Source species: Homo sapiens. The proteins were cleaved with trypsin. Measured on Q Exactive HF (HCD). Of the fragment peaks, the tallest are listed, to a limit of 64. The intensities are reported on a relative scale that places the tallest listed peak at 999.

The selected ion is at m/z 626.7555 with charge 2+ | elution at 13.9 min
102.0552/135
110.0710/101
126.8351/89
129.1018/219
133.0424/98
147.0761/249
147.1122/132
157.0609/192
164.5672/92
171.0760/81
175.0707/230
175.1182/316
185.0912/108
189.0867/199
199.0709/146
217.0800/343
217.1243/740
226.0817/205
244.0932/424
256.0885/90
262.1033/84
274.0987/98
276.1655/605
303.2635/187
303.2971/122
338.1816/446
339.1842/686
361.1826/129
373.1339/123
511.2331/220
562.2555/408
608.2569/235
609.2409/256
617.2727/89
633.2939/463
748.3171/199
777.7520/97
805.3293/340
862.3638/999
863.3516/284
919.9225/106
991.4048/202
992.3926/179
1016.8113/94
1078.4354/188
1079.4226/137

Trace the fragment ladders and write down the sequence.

The precursor m/z of 626.7555 at charge 2+ translates to a neutral mass of 1251.496 Da.

y ions read from the C-terminal end; the starting point is water plus a proton (19.018):
y1 175.1182: +156.1004 = R
y2 276.1655: +101.0473 = T
y ion 562.2555: +286.0900 = residues left unassigned
y ion 633.2939: +71.0384 = A
y ion 748.3171: +115.0232 = D
y ion 862.3638: +114.0467 = a mass that would fit N, or G + G
y ion 991.4048: +129.0410 = E
y ion 1078.4354: +87.0306 = S
Final y -> MH+: 174.07 = a mass that would fit S + S

From the N-terminus, the b series, with one proton (1.007) as its origin:
b2 175.0707: +174.0634 = a mass that would fit S + S
b3 262.1033: +87.0326 = S

These singly charged ions give only part of the sequence: [174.0634 Da]SE[114.0467 Da]DA[286.0900 Da]TR.

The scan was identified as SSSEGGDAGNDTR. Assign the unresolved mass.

The gap of 174.0634 is SS, calculated 174.064.
The gap of 114.0467 is GG, calculated 114.043.
The gap of 286.0900 is GND, calculated 286.091.
Calculated mass 1251.496 Da; observed 1251.496 Da.

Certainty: 99%
Marked peaks: Imm-E 102.06 | a2 147.08 | b2-H2O 157.06 | b2 175.07 | y1 175.12 | int. SE-CO 189.09 | int. SE-H2O 199.07 | int. SE 217.08 | b3-H2O 244.09 | b3 262.10 | y2 276.17 | b4-H2O 373.13 | y5 562.26 | y6 633.29 | y7 748.32 | y9 862.36 | y10 991.40 | y11 1078.44